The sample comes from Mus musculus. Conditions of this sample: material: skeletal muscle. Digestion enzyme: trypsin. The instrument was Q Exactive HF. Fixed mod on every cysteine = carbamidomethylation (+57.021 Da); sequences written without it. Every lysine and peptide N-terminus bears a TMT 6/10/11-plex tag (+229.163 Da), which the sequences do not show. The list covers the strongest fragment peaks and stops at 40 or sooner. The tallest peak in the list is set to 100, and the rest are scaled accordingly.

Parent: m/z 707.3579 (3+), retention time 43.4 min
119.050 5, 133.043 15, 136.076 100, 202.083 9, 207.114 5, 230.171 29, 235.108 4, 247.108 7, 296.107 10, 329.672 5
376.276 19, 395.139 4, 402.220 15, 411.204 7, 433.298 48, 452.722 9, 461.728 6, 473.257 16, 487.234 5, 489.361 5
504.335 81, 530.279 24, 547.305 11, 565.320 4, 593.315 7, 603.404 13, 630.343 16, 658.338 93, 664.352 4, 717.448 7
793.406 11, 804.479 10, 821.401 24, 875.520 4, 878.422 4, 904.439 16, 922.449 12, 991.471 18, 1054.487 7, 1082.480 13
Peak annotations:
133.04 imm(C(cam))
136.08 imm(Y)
202.08 SN internal
207.11 YA-CO internal
230.17 cleaved tag
235.11 YA internal
376.28 y1
395.14 CYA internal
402.22 b2
433.30 y2
473.26 b3
504.34 y3
530.28 b4
603.40 y4
630.34 a5
658.34 b5
717.45 y5
793.41 a6
804.48 y6
821.40 b6
875.52 y7
904.44 b7-H2O
922.45 b7
1054.49 a8
1082.48 b8
What it could be:
1. GDAGQYTCYASNVAGK (0.99)
PTMs: only the fixed ones | Molecular formula: C85[13C]8H144N22[15N]2O30S | Calculated mass: 2119.0410 Da | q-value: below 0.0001 | Taxon: Mus musculus | Observed mass: 2119.052 Da | Stretches of unproven order: G1-D2